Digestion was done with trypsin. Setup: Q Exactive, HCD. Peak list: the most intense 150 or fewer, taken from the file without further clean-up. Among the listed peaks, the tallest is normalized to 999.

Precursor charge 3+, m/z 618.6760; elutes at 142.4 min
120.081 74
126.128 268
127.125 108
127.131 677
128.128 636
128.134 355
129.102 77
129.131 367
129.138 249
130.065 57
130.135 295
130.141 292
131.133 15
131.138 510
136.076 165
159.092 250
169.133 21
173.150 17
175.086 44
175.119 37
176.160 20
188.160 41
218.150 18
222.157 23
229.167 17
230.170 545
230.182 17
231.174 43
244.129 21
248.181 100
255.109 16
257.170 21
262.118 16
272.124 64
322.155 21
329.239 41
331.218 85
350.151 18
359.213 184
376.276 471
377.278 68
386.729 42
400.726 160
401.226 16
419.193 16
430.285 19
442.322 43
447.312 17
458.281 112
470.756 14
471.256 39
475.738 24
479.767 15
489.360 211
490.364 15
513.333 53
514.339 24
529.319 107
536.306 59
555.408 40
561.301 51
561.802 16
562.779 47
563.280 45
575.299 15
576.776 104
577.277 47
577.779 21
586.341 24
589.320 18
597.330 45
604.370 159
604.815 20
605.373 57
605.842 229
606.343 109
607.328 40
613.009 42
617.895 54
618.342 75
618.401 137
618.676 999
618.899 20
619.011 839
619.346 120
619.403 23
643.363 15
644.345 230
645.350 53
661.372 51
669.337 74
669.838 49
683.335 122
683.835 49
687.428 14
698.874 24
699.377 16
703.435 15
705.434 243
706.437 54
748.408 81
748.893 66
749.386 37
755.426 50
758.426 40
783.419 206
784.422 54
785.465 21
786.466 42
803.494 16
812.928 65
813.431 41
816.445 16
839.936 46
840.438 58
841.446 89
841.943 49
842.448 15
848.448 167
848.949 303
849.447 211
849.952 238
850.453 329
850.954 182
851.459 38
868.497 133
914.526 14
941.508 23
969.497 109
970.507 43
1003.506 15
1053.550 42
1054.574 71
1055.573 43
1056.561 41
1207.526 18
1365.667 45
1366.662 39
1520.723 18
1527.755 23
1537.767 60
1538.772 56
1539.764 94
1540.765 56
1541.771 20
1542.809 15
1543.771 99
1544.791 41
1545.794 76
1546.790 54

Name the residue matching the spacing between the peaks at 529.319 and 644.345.
A residue mass of 115.027, that of aspartate (D), matches the observed gap of 115.026.

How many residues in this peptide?
Residues: 11.

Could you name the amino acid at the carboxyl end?
K (lysine).

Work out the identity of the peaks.
376.276 [y1+ +K[TMT6plex]], 489.360 [y2+ +I], 705.434 [y4+ +SE], 868.497 [y5+ +Y], 1054.574 [y6+ +W], 605.842 [y7++ +R], 698.874 [y9++ +AD], 748.408 [y10++ +V], 359.213 [b1+ +[TMT6plex]-E], 458.281 [b2+ +V], 529.319 [b3+ +A], 644.345 [b4+ +D], 400.726 [b5++ +R], 575.299 [b7++ +WY], 1365.667 [b9+ +SE], 683.335 [b9++], 687.428 [y4-H2O+], 597.330 [y7-NH3++], 783.419 [b5-NH3+], 969.497 [b6-NH3+], 331.218 [a1+], 430.285 [a2+], 618.676 [precursor+++], 322.155 [int WY-CO], 350.151 [int WY], 136.076 [immonium Y], 159.092 [immonium W], 230.170 [tag ion], 126.128 [reporter], 127.125 [reporter], 127.131 [reporter], 128.128 [reporter], 128.134 [reporter], 129.131 [reporter], 129.138 [reporter], 130.135 [reporter], 130.141 [reporter], 131.133 [reporter], 131.138 [reporter], 231.174 [tag ion isotope], 377.278 [y1+ isotope], 401.226 [b5++ isotope], 490.364 [y2+ isotope], 606.343 [y7++ isotope], 619.011 [precursor+++ isotope], 619.346 [precursor+++ 2nd isotope], 645.350 [b4+ isotope], 683.835 [b9++ isotope], 699.377 [y9++ isotope], 706.437 [y4+ isotope], 784.422 [b5-NH3+ isotope], 970.507 [b6-NH3+ isotope], 1055.573 [y6+ isotope], 1366.662 [b9+ isotope]

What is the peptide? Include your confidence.
[TMT6plex]-EVADRWYSEIK[TMT6plex]
Confidence: secure, 99%